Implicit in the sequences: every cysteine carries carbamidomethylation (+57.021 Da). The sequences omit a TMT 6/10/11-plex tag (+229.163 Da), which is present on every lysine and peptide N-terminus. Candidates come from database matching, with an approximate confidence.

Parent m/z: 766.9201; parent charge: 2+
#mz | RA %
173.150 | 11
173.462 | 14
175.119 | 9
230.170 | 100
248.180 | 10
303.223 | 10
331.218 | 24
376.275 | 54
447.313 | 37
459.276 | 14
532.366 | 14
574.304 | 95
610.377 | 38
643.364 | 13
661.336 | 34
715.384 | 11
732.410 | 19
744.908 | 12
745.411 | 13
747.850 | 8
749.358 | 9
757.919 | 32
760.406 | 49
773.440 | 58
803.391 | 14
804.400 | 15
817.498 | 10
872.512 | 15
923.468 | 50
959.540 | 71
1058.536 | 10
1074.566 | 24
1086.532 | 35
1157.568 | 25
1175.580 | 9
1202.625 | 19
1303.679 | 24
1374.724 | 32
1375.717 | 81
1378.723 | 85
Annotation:
ion	m/z
y1 +K	376.275
y2 +A	447.313
y3 +Y	610.377
y4 +Y	773.440
y5 +V	872.512
y6 +S	959.540
y7 +D	1074.566
y8 +Q	1202.625
b1 +T	331.218
b2 +Q	459.276
b3 +D	574.304
b4 +S	661.336
b5 +V	760.406
b6 +Y	923.468
b7 +Y	1086.532
b8 +A	1157.568
a1	303.223
a5	732.410
a7	1058.536
precursor-H2O^2	757.919
intact tag	230.170
Peptide call: TQDSVYYAK (confidence 0.99)
Chemical formula: C64[13C]8H111N13[15N]2O21; Theoretical neutral mass: 1531.8288 Da; Precursor mass error: -2.1 ppm; Bonds covered: 8 of 8; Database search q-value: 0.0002; Taxon: Homo sapiens; Order taken from the database: none

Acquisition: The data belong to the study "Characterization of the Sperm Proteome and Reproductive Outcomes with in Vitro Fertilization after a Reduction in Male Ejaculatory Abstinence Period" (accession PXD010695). The material is from Homo sapiens. Sample details: material: sperm from semen; clinical group: normal. The proteins had been digested by trypsin. Note that the data were acquired on Orbitrap Fusion with HCD fragmentation.